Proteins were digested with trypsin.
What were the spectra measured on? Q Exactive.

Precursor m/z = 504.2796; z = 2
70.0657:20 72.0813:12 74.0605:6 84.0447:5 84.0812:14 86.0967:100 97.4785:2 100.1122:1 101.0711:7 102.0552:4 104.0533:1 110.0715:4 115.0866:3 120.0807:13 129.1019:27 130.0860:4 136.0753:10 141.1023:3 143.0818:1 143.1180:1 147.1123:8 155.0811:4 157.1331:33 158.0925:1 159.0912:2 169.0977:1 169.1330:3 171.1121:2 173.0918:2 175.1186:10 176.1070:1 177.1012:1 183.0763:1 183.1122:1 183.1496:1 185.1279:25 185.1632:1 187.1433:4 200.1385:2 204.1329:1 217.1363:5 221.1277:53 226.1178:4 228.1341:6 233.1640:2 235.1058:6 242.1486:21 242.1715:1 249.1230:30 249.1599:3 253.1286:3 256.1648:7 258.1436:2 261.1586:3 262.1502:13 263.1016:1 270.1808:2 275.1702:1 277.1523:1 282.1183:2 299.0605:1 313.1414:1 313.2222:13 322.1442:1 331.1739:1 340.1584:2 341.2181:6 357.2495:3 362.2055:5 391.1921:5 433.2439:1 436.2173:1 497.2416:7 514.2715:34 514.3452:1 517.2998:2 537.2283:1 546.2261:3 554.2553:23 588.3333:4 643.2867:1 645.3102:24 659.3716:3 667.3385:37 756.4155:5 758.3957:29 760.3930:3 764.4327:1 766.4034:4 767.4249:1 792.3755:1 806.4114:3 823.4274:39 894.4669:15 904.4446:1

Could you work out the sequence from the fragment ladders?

The 2+ precursor ion, m/z 504.2796, has neutral mass 1006.545 Da.

We read the y series from the C-terminus, starting from water plus a proton (19.018):
y1 175.1186: +156.1008 = R
y2 262.1502: +87.0316 = S
y3 391.1921: +129.0419 = E
y4 554.2553: +163.0632 = Y
y5 667.3385: +113.0832 = L/I
y6 766.4034: +99.0649 = V
y7 823.4274: +57.0240 = G
y8 894.4669: +71.0395 = A
From: last y ion; to: whole peptide (MH+); difference: 113.09 = L/I

Starting from a proton (1.007), the b series reads from the N-terminus:
b2 185.1279: +184.1206 = possibly A + L/I
b3 242.1486: +57.0207 = G
b4 341.2181: +99.0695 = V

This spectrum was matched to LAGVLYESR, which has a computed mass of 1006.545 Da. Caveat: nothing in these steps tells L from I.

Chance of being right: 0.99
Peak annotations:
y1 175.1186
y2 262.1502
y3 391.1921
y4 554.2553
y5 667.3385
y6 766.4034
y7 823.4274
y8 894.4669
b2 185.1279
b3 242.1486
b4 341.2181
y1-NH3 158.0925
y4-NH3 537.2283
a2 157.1331
a4 313.2222
internal-AGV 228.1341
internal-LY-CO 249.1599
internal-GVL 270.1808
internal-LY 277.1523
internal-GVLY 433.2439
immonium V 72.0813
immonium E-H2O 84.0447
immonium L/I 86.0967
immonium E 102.0552
immonium Y 136.0753
Likely also present: SGHYTPIPAGSSPLK (3+, m/z 504.60): y1 147.1123, b3 282.1183, y3 357.2495, b5 546.2261, y6 588.3333, y7 659.3716